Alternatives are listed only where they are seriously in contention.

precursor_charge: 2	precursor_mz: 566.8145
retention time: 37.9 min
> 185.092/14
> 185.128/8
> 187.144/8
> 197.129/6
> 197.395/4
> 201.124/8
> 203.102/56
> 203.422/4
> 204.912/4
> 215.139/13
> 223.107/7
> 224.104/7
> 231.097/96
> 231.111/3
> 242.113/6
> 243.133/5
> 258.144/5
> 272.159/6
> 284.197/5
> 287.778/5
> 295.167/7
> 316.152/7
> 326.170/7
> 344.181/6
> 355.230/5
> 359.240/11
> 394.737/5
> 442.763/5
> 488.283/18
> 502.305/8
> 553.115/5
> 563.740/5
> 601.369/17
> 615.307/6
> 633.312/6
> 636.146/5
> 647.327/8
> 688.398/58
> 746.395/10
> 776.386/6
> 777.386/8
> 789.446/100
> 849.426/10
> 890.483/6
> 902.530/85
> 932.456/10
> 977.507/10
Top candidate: TEITSIEALR
Confidence: 0.99
Modifications: none
Calculated mass: 1131.6136 Da
Precursor mass error: +0.8 ppm
Organism: Chlorobaculum tepidum
Annotation: 359.240 y3, 488.283 y4, 601.369 y5, 688.398 y6, 789.446 y7, 902.530 y8, 231.097 b2, 344.181 b3, 442.763 y8-H2O(2+), 326.170 b3-H2O, 203.102 a2, 185.128 internal AL, 187.144 internal IT-CO, 197.129 internal IT-H2O, 201.124 internal SI, 215.139 internal IT, 243.133 internal EI

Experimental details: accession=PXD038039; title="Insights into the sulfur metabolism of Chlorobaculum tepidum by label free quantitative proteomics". Species sampled: Chlorobaculum tepidum TLS. Sample details: material: extracellular sulfur globules; time: 20 hours post incubation. The sample was digested using trypsin. Which fragmentation method? HCD.